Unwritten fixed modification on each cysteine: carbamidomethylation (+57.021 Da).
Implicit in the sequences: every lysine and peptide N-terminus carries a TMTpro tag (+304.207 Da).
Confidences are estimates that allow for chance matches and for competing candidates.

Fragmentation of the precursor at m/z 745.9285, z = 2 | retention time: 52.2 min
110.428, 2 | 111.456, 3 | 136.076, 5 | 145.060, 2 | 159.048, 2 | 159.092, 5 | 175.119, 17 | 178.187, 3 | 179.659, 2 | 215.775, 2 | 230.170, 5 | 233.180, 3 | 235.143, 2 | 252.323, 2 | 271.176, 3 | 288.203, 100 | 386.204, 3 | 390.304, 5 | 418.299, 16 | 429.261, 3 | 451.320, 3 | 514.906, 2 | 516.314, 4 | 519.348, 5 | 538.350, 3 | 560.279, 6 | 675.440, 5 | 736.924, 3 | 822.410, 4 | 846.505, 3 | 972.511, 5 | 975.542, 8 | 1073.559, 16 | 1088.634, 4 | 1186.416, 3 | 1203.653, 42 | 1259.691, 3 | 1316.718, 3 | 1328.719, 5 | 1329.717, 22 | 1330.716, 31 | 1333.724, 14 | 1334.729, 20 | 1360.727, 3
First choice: ITGVNGEIDIR, probability 99%
Molecular formula: C58[13C]7H112N16[15N]2O21
Theoretical neutral mass: 1489.8425 Da
Matched intensity: 59%
Bonds covered: 8 of 10
Protein match: Bridge-like lipid transfer protein family member 3B (Bltp3b, A2RSJ4)
Organism: Mus musculus
Measured neutral mass: 1489.842 Da
Order not fixed by the main ion series: G3-V4, N5-G6
Assignments: {"y1+": 175.119, "y2-NH3+": 271.176, "y2+": 288.203, "y3-NH3+": 386.204, "a1+": 390.304, "b1+": 418.299, "y4+": 516.314, "b2+": 519.348, "b4+": 675.440, "parent-H2O++": 736.924, "b6+": 846.505, "y9+": 972.511, "b7+": 975.542, "y10+": 1073.559, "b8+": 1088.634, "b9+": 1203.653}

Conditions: The sample material stems from Mus musculus. Sample conditions: extract: streptavidin-enriched biotinylated proteins. The protease here was trypsin. The spectra were recorded with HCD fragmentation.